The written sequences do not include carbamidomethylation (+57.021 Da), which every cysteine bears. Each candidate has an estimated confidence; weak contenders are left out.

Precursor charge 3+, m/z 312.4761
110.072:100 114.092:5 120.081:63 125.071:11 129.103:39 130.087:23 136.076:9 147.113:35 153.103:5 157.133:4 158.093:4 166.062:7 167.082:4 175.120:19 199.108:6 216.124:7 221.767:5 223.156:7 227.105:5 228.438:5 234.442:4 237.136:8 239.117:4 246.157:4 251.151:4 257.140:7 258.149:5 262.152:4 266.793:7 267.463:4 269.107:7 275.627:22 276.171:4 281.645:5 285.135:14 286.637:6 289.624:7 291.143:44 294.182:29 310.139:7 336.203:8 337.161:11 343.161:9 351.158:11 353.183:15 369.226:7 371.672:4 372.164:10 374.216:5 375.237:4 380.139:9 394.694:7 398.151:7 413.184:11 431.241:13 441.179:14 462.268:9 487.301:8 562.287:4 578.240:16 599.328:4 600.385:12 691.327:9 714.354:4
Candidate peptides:
- M(ox)PEMHFK [firm]
Elemental formula: C41H62N10O11S2
Monoisotopic mass: 934.4041 Da
Explained intensity: 58%
Cleavages seen: 6 of 6
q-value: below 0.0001
Species: Homo sapiens
Stretches of unproven order: none
Marked peaks:
ion	m/z
y(1)	147.113
y(2)	294.182
y(3)	431.241
y(3)^2	216.124
y(4)	562.287
y(4)^2	281.645
y(5)	691.327
y(6)^2	394.694
y(1)-H2O	129.103
y(1)-NH3	130.087
y(2)-H2O	276.171
y(5)-H2O^2	337.161
b(3)-CH4SO	310.139
b(4)-CH4SO	441.179
b(5)-CH4SO	578.240
precursor-CH4SO^3	291.143
internal EMH-H2O	380.139
internal EMH	398.151
Imm-H	110.072
Imm-F	120.081

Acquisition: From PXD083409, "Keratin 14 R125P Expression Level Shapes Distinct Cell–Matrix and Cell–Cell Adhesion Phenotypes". The sample analysed here came from Homo sapiens. Sample conditions: material: integrin adhesion complexes from keratinocytes; time: 72 h culture; extract: DTBP-crosslinked integrin adhesion complex isolation, in-gel trypsin digestion. Proteins were proteolysed with trypsin. Instrument for these spectra: Q Exactive HF.